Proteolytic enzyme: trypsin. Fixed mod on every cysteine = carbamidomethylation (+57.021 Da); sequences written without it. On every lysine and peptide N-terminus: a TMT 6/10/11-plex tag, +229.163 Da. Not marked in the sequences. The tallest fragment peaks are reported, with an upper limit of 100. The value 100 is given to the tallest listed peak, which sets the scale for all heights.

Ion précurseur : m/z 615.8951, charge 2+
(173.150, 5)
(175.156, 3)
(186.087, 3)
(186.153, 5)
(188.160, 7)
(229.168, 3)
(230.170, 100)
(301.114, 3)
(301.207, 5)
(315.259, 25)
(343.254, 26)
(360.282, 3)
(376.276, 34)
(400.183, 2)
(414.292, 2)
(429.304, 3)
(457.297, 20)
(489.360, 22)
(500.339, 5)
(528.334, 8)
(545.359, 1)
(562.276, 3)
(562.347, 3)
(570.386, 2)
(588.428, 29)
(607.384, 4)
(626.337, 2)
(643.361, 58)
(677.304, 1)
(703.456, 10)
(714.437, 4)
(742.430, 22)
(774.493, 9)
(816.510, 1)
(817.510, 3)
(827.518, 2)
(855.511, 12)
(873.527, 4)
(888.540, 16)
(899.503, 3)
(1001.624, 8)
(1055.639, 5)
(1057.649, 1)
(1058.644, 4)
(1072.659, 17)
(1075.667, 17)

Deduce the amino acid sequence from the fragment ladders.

The precursor at m/z 615.8951 with charge 2+ has a neutral mass of 1229.776 Da.

y ladder from the C-terminus, baseline water + proton = 19.018:
y1 376.276: +357.258 = K(+229.16)
y2 489.360: +113.084 = L/I
y3 588.428: +99.068 = V
y4 703.456: +115.028 = D
y5 774.493: +71.037 = A
y6 888.540: +114.047 = N
End of the y ladder to MH+: 342.24 = L/I with the terminal +229.16

Beginning at a proton (1.007), read the b ions from the N-terminus:
b1 343.254: +342.247 = L/I with the terminal +229.16
b2 457.297: +114.043 = N
b3 528.334: +71.037 = A
b4 643.361: +115.027 = D
b5 742.430: +99.069 = V
b6 855.511: +113.081 = L/I
From the last b ion up to MH+ less water: 357.26 = K(+229.16)

Peptide matched to the spectrum: LNADVLK, computed mass 1229.775 Da. The mass differences alone cannot distinguish L from I.

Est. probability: 0.99
Ion assignments: 186.087 is int(NA), 230.170 is cleaved tag, 301.114 is int(NAD), 315.259 is a1, 343.254 is b1, 376.276 is y1, 400.183 is int(NADV), 429.304 is a2, 457.297 is b2, 489.360 is y2, 500.339 is a3, 528.334 is b3, 588.428 is y3, 607.384 is prec-NH3 2+, 626.337 is b4-NH3, 643.361 is b4, 703.456 is y4, 714.437 is a5, 742.430 is b5, 774.493 is y5, 827.518 is a6, 855.511 is b6, 888.540 is y6